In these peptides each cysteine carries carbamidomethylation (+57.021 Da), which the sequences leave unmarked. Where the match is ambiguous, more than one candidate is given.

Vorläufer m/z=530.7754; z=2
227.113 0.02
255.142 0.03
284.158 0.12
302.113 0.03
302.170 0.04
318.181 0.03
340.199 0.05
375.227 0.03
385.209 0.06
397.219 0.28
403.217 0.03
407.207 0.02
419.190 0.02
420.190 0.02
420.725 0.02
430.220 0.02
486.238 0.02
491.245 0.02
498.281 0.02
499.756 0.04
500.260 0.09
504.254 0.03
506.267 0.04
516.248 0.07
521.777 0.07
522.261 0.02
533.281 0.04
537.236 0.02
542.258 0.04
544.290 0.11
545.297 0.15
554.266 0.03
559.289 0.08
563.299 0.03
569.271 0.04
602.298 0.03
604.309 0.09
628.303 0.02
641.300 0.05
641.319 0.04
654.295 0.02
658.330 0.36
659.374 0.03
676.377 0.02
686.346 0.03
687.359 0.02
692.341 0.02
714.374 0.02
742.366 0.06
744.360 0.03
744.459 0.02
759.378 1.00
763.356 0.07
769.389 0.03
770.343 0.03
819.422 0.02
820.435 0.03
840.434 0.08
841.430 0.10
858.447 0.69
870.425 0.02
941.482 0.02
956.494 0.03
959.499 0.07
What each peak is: 227.113: y2, 340.199: y3, 397.219: y4, 544.290: y5, 658.330: y6, 759.378: y7, 858.447: y8, 959.499: y9, 302.170: b3, 403.217: b4, 641.300: y6-NH3, 840.434: y8-H2O, 841.430: y8-NH3, 420.725: y8-H2O^2, 941.482: y9-H2O, 284.158: b3-H2O, 385.209: b4-H2O, 521.777: parent-H2O^2, 522.261: parent-NH3^2, 318.181: int(FGL), 420.190: int(TNFG)
Shortlist: {"TTVTNFGLAH": 0.99}
Formula: C47H73N13O15 | Calculated mass: 1059.5349 Da | Precursor error: +1.3 ppm | Measured neutral mass: 1059.536 Da | Order not shown by the fragments: A9-H10

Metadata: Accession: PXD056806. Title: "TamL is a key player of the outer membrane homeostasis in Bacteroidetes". The sample derives from Flavobacterium johnsoniae. Sample conditions: medium: CYE medium. For digestion, trypsin was used. Instrument = timsTOF Pro.